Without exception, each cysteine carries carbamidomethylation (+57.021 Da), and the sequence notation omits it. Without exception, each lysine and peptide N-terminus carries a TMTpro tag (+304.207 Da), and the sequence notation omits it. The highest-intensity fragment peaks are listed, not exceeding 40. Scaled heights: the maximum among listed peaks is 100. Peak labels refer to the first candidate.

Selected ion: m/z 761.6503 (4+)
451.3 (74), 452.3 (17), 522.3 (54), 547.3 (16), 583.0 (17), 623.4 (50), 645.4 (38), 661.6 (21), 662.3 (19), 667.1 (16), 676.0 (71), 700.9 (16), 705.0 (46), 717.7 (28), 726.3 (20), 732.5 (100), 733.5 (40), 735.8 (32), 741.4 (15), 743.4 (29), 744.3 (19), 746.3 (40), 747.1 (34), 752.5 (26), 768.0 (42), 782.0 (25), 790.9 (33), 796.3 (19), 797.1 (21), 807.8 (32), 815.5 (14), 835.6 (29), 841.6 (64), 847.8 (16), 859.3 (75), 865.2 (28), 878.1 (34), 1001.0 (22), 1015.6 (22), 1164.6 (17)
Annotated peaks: 451.3 y(1); 522.3 y(2); 623.4 y(3); 752.5 y(4); 790.9 y(11)(2+); 847.8 y(12)(2+); 645.4 b(4); 815.5 b(6); 1164.6 b(9); 583.0 b(9)(2+); 732.5 b(11)(2+); 768.0 b(12)(2+); 796.3 b(13)(2+); 878.1 b(14)(2+); 1015.6 b(16)(2+); 782.0 y(11)-H2O(2+); 452.3 y(1)+i
First choice: GALVLGYEGWLAGYQM(ox)N(deam)FETAK, 0.65 or GALVLGYEGWLAGYQM(ox)NFETAK picked at isotope +1, 0.15 or GALVLGYEGWLAGYQ(deam)M(ox)NFETAK, 0.05
Source protein: Non-selective voltage-gated ion channel VDAC1 (VDAC1, P21796)
Observed mass: 3042.572 Da

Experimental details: The sample was sourced from Homo sapiens. Recorded for this sample: material: retina (macular punch inferior to fovea); mixed in multiplex: post-mortem interval 12 h and 18 h, 7 donors; fraction: high pH fraction 31% acetonitrile. Proteins were cut into peptides with trypsin. Acquired on Orbitrap Eclipse with CID. Low-resolution MS/MS; allow 0.5 m/z on fragment masses.